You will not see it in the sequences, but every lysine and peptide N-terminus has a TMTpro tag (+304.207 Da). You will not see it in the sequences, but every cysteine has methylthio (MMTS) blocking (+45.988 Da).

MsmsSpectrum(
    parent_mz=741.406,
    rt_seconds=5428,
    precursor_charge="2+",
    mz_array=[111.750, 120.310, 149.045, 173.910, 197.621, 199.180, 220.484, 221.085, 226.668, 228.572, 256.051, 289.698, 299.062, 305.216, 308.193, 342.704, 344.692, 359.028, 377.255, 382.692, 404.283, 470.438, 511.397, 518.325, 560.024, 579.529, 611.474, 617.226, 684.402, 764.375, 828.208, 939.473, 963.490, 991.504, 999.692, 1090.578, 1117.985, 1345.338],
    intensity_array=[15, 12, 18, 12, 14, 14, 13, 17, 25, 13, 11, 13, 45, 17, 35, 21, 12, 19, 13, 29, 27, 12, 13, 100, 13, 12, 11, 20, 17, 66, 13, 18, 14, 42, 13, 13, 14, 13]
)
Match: VNPCIGGVILF
Confidence: very high
Intensity explained: 33%; Bonds covered: 5 of 10; Protein match: Fructose-bisphosphate aldolase A (ALDOA, P04075); Protein's organism: Homo sapiens; Precursor neutral mass: 1480.797 Da; Termini: one end was not made by the enzyme
Matched peaks: 305.216 -> whole tag | 404.283 -> b1 | 518.325 -> b2 | 764.375 -> b4 | 991.504 -> b7 | 1090.578 -> b8

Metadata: Species sampled: Homo sapiens. Proteolysis: trypsin. Fragment spectra were generated by HCD and measured on Orbitrap Exploris 480.